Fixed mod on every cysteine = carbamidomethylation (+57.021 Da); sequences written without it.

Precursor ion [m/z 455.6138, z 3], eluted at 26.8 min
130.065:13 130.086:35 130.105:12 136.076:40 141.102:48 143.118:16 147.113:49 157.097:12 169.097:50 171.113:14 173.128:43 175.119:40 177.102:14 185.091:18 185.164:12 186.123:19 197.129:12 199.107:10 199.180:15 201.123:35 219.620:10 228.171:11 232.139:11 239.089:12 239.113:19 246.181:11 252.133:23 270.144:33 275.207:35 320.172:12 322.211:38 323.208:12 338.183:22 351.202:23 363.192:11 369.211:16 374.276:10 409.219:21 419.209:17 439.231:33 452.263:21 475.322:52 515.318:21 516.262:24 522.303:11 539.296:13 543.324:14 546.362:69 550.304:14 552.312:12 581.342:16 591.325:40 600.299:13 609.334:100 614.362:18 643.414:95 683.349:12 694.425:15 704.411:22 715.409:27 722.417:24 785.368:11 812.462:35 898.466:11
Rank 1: SIHTLGLPATVKK (prob. 0.99)
PTMs: none | Chemical formula: C62H109N17O17 | Calculated mass: 1363.8187 Da | Explained intensity: 64% | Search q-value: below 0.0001 | From protein: Stromelysin-1 (Mmp3, P28862) | Protein positions: 375-387 | Organism: Mus musculus | Neutral mass: 1363.820 Da | Order taken from the database: S1-I2
Peak annotations:
130.065 13 ?
130.086 35 y1-NH3
130.105 12 ?
136.076 40 ?
141.102 48 int(PA-CO)
143.118 16 int(LG-CO)
147.113 49 y1
157.097 12 ?
169.097 50 int(PA)
171.113 14 int(LG)
173.128 43 a2
175.119 40 ?
177.102 14 ?
185.091 18 ?
185.164 12 ?
186.123 19 ?
197.129 12 ?
199.107 10 ?
199.180 15 ?
201.123 35 b2
219.620 10 ?
228.171 11 int(VK)
232.139 11 ?
239.089 12 ?
239.113 19 int(HT)
246.181 11 ?
252.133 23 int(PAT-H2O)
270.144 33 int(PAT)
275.207 35 y2
320.172 12 b3-H2O
322.211 38 y6 2+
323.208 12 ?
338.183 22 b3
351.202 23 ?
363.192 11 ?
369.211 16 int(PATV)
374.276 10 y3
409.219 21 int(HTLG)
419.209 17 ?
439.231 33 b4
452.263 21 ?
475.322 52 y4
515.318 21 ?
516.262 24 ?
522.303 11 ?
539.296 13 ?
543.324 14 ?
546.362 69 y5
550.304 14 ?
552.312 12 b5
581.342 16 a6
591.325 40 b6-H2O
600.299 13 ?
609.334 100 b6
614.362 18 ?
643.414 95 y6
683.349 12 ?
694.425 15 a7
704.411 22 b7-H2O
715.409 27 ?
722.417 24 b7
785.368 11 ?
812.462 35 ?
898.466 11 ?

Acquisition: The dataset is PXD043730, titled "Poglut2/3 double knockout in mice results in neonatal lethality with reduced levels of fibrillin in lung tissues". The sample derives from Mus musculus. Proteins were cut into peptides with trypsin. Note that the data were acquired on Q Exactive with HCD fragmentation.